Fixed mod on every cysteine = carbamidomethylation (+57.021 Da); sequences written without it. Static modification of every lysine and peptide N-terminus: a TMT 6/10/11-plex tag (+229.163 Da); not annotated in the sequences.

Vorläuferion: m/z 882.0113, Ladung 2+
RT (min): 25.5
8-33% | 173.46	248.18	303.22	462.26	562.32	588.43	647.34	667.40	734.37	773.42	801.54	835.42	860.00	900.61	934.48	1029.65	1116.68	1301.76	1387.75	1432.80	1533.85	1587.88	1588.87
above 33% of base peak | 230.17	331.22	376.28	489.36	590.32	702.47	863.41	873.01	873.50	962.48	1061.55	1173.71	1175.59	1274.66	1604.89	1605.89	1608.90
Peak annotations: 376.28 = y1 +K | 489.36 = y2 +L | 588.43 = y3 +V | 702.47 = y4 +N | 801.54 = y5 +V | 900.61 = y6 +V | 1029.65 = y7 +E | 1116.68 = y8 +S | 1173.71 = y9 +G | 1301.76 = y10 +Q | 1432.80 = y11 +M | 331.22 = b1 +T | 462.26 = b2 +M | 590.32 = b3 +Q | 647.34 = b4 +G | 734.37 = b5 +S | 863.41 = b6 +E | 962.48 = b7 +V | 1061.55 = b8 +V | 1175.59 = b9 +N | 1274.66 = b10 +V | 1387.75 = b11 +L | 303.22 = a1 | 562.32 = a3 | 835.42 = a6 | 934.48 = a7 | 873.01 = precursor-H2O^2 | 873.50 = precursor-NH3^2 | 230.17 = intact tag
Top hit: TMQGSEVVNVLK - 99%
Modifications: only the fixed ones | Chemical formula: C71[13C]8H137N17[15N]2O23S | Precursor error: +0.9 ppm | Matched intensity: 77% | Bonds covered: 11 of 11 | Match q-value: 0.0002 | From protein: Programmed cell death 6-interacting protein (PDCD6IP, Q8WUM4) | Location: 542-553 | Measured neutral mass: 1762.008 Da

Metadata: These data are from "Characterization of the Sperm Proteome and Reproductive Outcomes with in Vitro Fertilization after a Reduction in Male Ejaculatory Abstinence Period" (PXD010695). Sample: Homo sapiens. Recorded for this sample: material: sperm from semen; clinical group: normal. The digest was prepared with trypsin. Spectra were recorded on Orbitrap Fusion using HCD fragmentation.